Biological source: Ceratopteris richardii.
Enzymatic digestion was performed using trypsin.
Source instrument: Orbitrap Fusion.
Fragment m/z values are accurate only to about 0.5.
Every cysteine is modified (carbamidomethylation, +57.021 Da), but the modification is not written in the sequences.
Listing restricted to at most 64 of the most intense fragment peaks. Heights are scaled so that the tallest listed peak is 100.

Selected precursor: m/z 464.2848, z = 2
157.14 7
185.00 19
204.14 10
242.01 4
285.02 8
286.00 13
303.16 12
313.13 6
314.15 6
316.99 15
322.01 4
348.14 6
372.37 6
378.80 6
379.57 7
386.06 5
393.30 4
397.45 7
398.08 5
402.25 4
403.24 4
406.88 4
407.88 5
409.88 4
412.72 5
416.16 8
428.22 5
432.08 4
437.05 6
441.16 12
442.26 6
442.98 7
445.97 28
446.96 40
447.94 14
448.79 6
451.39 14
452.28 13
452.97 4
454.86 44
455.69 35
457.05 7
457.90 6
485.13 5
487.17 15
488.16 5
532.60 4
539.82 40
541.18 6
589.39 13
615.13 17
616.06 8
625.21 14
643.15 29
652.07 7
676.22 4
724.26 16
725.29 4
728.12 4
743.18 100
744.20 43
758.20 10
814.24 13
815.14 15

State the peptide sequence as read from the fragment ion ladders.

The 2+ precursor at m/z 464.2848 corresponds to a neutral mass of 926.555 Da.

y series | from C-terminus | start H2O + H+ (19.018):
y2 204.14: +185.12 = possibly A + N, or G + K/Q (order not shown)
y3 303.16: +99.02 = V
y4 416.16: +113.00 = L/I
y5 487.17: +71.01 = A
y6 615.13: +127.96 = K/Q
y 743.18: +128.05 = possibly K/Q, or A + G (order not shown)
y 814.24: +71.06 = A
Last y -> MH+ (whole peptide): 113.32 = L/I

b series, read from the N-terminus, beginning at a proton (1.007):
b2 185.00: +183.99 = possibly A + L/I, or P + S (order not shown)
b3 242.01: +57.01 = G
b4 313.13: +71.12 = A
b5 441.16: +128.03 = K/Q
b7 625.21: +184.05 = possibly A + L/I, or P + S (order not shown)
b8 724.26: +99.05 = V
Last b ion to MH+ minus water: 185.29 = possibly A + N, or G + K/Q (order not shown)

From these steps alone: LAGA(K/Q)ALV[185.12]. L = Leu or Ile.

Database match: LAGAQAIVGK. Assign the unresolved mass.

The gap of 185.12 is GK, calculated 185.116.
Its calculated mass is 926.555 Da, and the precursor gives 926.555.

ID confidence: confident, 99%
Peak annotations: 743.18 y8 | 454.86 precursor-H2O++ | 744.20 y8 isotope | 185.00 b2 | 615.13 y6 | 724.26 b8 | 487.17 y5 | 625.21 b7 | 814.24 y9 | 286.00 y3-NH3 | 303.16 y3 | 441.16 b5 | 204.14 y2 | 616.06 y6 isotope | 416.16 y4 | 157.14 a2 | 313.13 b4 | 398.08 y4-H2O | 488.16 y5 isotope | 242.01 b3